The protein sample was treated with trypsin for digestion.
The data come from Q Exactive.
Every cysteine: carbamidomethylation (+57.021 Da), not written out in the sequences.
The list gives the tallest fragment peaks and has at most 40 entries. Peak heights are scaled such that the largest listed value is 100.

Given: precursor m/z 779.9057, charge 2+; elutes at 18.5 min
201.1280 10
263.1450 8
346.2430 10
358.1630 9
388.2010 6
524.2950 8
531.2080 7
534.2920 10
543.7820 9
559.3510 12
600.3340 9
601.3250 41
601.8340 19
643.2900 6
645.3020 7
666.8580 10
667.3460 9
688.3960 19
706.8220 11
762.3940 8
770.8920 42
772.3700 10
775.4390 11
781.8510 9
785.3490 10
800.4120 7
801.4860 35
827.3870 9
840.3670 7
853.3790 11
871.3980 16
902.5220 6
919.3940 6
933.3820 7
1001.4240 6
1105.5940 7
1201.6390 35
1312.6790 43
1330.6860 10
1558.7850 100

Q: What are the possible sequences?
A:
- EVEPSDTIENVKAK (confidence 0.99)

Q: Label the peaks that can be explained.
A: 346.2430 = y3 | 559.3510 = y5 | 688.3960 = y6 | 801.4860 = y7 | 902.5220 = y8 | 1201.6390 = y11 | 601.3250 = y11²⁺ | 1330.6860 = y12 | 358.1630 = b3 | 871.3980 = b8 | 1312.6790 = y12-H2O | 853.3790 = b8-H2O | 770.8920 = prec-H2O²⁺ | 1558.7850 = prec | 643.2900 = internal PSDTIE

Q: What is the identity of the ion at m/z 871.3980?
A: The ion observed at m/z 871.3980 is b8. It represents the first 8 residues (EVEPSDTI), charge 1+.

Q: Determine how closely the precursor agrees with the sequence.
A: The calculated m/z equals 779.9016; accordingly, the error equals +5.3 ppm.